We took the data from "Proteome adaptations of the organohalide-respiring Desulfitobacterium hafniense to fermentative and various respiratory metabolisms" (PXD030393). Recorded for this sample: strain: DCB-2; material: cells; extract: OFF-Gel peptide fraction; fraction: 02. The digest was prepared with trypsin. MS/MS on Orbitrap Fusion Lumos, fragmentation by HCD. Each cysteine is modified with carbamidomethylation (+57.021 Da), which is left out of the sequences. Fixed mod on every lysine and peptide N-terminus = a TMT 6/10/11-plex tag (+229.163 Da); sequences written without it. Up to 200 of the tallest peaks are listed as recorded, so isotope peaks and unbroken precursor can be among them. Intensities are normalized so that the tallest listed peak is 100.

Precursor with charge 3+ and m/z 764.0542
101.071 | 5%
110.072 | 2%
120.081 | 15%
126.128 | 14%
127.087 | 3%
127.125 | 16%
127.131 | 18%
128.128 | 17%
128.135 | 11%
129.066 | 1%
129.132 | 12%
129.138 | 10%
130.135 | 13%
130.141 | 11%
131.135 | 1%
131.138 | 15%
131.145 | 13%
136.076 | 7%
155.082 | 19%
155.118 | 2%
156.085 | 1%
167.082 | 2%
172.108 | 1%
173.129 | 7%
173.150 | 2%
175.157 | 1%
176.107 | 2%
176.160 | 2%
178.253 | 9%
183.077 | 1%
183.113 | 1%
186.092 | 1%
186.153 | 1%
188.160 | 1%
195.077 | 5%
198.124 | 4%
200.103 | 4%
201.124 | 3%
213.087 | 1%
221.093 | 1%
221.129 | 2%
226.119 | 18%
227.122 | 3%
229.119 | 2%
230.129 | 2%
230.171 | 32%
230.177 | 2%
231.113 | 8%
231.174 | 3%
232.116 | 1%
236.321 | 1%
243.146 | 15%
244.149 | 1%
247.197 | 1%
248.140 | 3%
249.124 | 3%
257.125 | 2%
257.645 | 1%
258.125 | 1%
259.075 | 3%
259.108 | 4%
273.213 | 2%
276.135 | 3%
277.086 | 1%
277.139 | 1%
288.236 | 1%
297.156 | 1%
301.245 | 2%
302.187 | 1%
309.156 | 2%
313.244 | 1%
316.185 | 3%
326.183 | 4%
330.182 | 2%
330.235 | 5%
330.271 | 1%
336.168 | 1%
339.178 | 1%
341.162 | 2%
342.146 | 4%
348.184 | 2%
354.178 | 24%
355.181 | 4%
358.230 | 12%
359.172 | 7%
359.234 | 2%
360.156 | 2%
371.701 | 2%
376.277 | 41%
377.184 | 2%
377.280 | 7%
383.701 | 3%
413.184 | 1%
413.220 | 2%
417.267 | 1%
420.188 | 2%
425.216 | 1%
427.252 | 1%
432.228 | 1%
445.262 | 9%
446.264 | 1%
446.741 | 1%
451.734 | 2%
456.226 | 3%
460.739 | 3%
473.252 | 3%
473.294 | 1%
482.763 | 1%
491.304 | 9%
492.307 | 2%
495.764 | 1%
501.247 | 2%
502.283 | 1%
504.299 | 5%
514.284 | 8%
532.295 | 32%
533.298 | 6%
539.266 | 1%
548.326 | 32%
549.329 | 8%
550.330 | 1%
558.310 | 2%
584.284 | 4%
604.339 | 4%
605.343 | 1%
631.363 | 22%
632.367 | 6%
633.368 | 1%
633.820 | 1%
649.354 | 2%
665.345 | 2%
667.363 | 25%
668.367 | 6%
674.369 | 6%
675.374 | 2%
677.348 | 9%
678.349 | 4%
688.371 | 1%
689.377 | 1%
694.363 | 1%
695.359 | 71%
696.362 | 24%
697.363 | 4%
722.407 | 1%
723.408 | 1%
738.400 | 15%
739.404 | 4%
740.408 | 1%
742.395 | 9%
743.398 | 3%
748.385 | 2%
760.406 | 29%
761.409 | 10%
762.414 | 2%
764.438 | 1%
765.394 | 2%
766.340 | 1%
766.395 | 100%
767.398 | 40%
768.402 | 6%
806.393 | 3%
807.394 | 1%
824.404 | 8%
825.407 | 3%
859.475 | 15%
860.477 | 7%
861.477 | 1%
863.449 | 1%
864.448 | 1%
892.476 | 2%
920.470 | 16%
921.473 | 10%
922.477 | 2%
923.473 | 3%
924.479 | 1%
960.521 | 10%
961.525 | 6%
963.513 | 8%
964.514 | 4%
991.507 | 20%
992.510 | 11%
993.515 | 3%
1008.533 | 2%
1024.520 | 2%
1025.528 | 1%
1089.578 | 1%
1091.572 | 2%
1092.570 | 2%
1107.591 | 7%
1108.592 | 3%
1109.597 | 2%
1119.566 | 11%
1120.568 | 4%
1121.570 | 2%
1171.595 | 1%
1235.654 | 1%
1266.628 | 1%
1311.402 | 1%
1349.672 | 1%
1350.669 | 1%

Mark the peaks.
376.277 y1, 491.304 y2, 548.326 y3, 348.184 y4²⁺, 824.404 y5, 923.473 y6, 1024.520 y7, 1171.595 y8, 358.230 b1, 445.262 b2, 532.295 b3, 695.359 b4, 766.395 b5, 863.449 b6, 920.470 b7, 991.507 b8, 1119.566 b9, 1266.628 b10, 473.294 y2-H2O, 631.363 y4-CH4SO, 316.185 y4-CH4SO²⁺, 339.178 y4-H2O²⁺, 760.406 y5-CH4SO, 806.393 y5-H2O, 859.475 y6-CH4SO, 960.521 y7-CH4SO, 1107.591 y8-CH4SO, 1235.654 y9-CH4SO, 427.252 b2-H2O, 514.284 b3-H2O, 677.348 b4-H2O, 748.385 b5-H2O, 1349.672 b11-H2O, 330.235 a1, 417.267 a2, 504.299 a3, 667.363 a4, 738.400 a5, 892.476 a7, 963.513 a8, 1091.572 a9, 127.087 PG-CO internal, 129.066 GA internal, 155.082 PG internal, 172.108 AQ-CO internal, 173.129 TV-CO internal, 183.113 TV-H2O internal, 200.103 AQ internal, 201.124 TV internal, 221.129 FT-CO internal, 226.119 APG internal, 229.119 VE internal, 231.113 FT-H2O internal, 248.140 QF-CO internal, 249.124 FT internal, 257.125 GAQ internal, 259.075 EM(+15.99)-H2O internal, 276.135 QF internal, 277.086 EM(+15.99) internal, 297.156 APGA internal, 354.178 PGAQ internal, 359.172 QFT-H2O internal, 377.184 QFT internal, 501.247 PGAQF internal, 101.071 imm. Q, 120.081 imm. F, 136.076 imm. Y, 230.171 intact tag, 126.128 reporter, 127.125 reporter, 127.131 reporter, 128.128 reporter, 128.135 reporter, 129.132 reporter, 129.138 reporter, 130.135 reporter, 130.141 reporter, 131.135 reporter, 131.138 reporter, 131.145 reporter, 156.085 PG internal+i, 227.122 APG internal+i, 231.174 intact tag+i, 232.116 FT-H2O internal+i, 277.139 QF internal+i, 355.181 PGAQ internal+i, 359.234 b1+i, 377.280 y1+i, 446.264 b2+i, 492.307 y2+i, 533.298 b3+i, 549.329 y3+i, 550.330 y3+2i, 632.367 y4-CH4SO+i, 633.368 y4-CH4SO+2i, 668.367 a4+i, 678.349 b4-H2O+i, 696.362 b4+i, 697.363 b4+2i, 739.404 a5+i, 740.408 a5+2i, 761.409 y5-CH4SO+i, 762.414 y5-CH4SO+2i, 767.398 b5+i, 768.402 b5+2i, 807.394 y5-H2O+i, 825.407 y5+i, 860.477 y6-CH4SO+i, 861.477 y6-CH4SO+2i, 864.448 b6+i, 921.473 b7+i, 922.477 b7+2i, 924.479 y6+i, 961.525 y7-CH4SO+i, 964.514 a8+i, 992.510 b8+i, 993.515 b8+2i, 1025.528 y7+i, 1092.570 a9+i, 1108.592 y8-CH4SO+i, 1109.597 y8-CH4SO+2i, 1120.568 b9+i, 1121.570 b9+2i, 1350.669 b11-H2O+i

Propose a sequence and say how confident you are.
QSSYAPGAQFTVEM(+15.99)GDK
Certainty: secure

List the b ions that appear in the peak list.
b1, b2, b3, b4, b5, b6, b7, b8, b9 and b10.

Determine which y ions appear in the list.
y1, y2, y3, y4, y5, y6, y7 and y8.

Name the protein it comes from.
ResB family protein (Dhaf_3358, B8G2M6), residues 265 to 281.

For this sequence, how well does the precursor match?
Calculated m/z: 764.0524; error: +2.4 ppm.